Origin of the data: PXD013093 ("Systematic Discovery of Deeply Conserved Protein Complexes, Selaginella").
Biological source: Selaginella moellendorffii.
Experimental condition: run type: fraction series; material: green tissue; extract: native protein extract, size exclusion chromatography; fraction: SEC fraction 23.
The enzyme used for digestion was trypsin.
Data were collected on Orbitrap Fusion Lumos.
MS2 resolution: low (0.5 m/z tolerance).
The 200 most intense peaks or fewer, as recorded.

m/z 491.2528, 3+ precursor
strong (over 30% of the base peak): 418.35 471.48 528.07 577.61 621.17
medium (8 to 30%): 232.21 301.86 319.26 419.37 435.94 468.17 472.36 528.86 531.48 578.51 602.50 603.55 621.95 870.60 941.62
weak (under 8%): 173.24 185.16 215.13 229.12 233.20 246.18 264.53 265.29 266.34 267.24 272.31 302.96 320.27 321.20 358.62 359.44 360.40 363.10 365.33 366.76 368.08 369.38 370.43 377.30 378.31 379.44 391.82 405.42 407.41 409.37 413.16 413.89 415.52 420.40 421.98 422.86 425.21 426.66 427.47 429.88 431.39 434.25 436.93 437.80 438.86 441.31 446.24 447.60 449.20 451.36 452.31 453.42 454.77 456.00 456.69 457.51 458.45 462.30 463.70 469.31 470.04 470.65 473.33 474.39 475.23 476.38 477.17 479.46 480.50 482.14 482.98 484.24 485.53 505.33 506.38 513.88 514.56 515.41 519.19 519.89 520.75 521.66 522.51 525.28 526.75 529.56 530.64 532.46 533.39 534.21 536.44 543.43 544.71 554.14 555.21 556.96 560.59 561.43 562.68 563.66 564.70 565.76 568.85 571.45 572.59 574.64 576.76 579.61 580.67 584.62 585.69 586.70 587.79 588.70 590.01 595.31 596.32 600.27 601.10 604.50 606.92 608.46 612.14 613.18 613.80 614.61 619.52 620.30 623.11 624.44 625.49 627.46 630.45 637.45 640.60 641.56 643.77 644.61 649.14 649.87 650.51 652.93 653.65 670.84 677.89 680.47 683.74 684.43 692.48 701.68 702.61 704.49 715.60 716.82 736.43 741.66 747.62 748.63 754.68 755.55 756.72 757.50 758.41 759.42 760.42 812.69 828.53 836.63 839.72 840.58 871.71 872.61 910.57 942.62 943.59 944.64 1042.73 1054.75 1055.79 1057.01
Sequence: DGHGGFWIALVSGR 0.99
Elemental formula: C67H98N20O18; Calculated mass: 1470.7368 Da; Precursor mass error: -0.2 ppm; Bond coverage: 6 of 13; Organism: Selaginella moellendorffii; Precursor neutral mass: 1470.737 Da
Fragment annotation: b10^2 at 528.07, b9^2 at 471.48, b11^2 at 577.61, b12^2 at 621.17, y4 at 418.35, y5 at 531.48, b8^2 at 435.94, y3 at 319.26, y6 at 602.50, b9 at 941.62, y4 iso1 at 419.37, y2 at 232.21, y6^2 at 301.86, b8 at 870.60, y6 iso1 at 603.55, y5 iso1 at 532.46, b9 iso1 at 942.62, b7 at 757.50, y5^2 at 266.34, b8 iso1 at 871.71, b7 iso1 at 758.41